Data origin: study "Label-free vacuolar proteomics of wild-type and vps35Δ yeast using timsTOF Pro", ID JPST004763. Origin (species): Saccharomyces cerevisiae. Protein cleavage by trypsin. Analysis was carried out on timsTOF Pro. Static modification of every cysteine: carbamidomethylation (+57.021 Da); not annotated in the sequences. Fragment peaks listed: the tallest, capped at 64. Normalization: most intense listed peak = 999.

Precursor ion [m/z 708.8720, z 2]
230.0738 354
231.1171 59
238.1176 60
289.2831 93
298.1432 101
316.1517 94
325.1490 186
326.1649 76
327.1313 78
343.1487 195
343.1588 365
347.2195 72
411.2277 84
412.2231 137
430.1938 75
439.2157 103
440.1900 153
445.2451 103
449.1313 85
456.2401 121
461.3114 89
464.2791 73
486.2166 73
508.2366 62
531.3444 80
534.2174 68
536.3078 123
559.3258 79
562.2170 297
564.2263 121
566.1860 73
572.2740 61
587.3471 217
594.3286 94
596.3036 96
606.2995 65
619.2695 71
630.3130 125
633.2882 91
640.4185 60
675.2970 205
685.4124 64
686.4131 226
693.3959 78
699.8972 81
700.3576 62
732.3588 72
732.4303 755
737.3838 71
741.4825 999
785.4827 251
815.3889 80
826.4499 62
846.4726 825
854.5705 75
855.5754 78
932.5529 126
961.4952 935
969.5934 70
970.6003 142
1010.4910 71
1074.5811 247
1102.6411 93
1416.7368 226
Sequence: DNLLDNPVEFLK
Assignment confidence: very strong
Could also be: nothing close
Precursor error: -0.1 ppm | Cleavages seen: 7 of 11 | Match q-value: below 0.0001 | From protein: Kinetochore protein SPC24 (SPC24, Q04477) | Position in protein: 5-16
Peak identities: 536.31 -> y4, 732.43 -> y6, 846.47 -> y7, 961.50 -> y8, 1074.58 -> y9, 594.33 -> y10^2+, 230.07 -> b2, 343.16 -> b3, 456.24 -> b4, 1010.49 -> b9, 325.15 -> b3-H2O, 439.22 -> b4-NH3, 700.36 -> precursor-NH3^2+, 1416.74 -> precursor, 327.13 -> int DNP
Likely also present: LDSMDIPLAISLK [z=2] - 316.15 -> b3, 562.22 -> b5, 675.30 -> b6, 741.48 -> y7, 854.57 -> y8, 969.59 -> y9